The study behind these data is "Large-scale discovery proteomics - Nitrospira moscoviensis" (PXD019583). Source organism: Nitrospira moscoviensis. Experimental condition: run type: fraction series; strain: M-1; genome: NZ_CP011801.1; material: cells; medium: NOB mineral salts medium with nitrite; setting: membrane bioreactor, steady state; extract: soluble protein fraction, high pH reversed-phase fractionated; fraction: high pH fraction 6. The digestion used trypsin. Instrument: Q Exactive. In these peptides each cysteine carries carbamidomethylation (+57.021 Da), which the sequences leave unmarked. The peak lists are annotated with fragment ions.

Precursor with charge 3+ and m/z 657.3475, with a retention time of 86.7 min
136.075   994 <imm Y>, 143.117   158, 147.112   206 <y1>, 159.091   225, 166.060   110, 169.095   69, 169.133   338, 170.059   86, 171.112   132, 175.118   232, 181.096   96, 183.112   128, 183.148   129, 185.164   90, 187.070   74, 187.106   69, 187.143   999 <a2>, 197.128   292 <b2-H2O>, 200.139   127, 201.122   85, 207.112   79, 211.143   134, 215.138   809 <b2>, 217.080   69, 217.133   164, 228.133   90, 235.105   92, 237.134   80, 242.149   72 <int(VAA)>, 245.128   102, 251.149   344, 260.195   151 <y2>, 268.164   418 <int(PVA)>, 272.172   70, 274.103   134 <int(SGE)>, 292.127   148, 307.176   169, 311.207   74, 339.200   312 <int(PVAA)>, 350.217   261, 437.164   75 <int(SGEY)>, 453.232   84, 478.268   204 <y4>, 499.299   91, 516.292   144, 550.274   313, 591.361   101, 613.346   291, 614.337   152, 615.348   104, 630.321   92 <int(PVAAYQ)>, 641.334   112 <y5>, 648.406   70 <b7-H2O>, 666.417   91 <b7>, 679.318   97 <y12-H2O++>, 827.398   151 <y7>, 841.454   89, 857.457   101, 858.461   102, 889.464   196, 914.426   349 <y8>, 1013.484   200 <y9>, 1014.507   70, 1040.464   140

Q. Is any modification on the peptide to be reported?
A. No modification to report.

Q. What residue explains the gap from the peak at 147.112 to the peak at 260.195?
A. Peak-to-peak difference 113.083; matches leucine or isoleucine (L/I), residue mass 113.084.

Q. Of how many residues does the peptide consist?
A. Residue count: 18.

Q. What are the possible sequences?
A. {"TLLPVAAYQVSGEYSMIK": "99%"}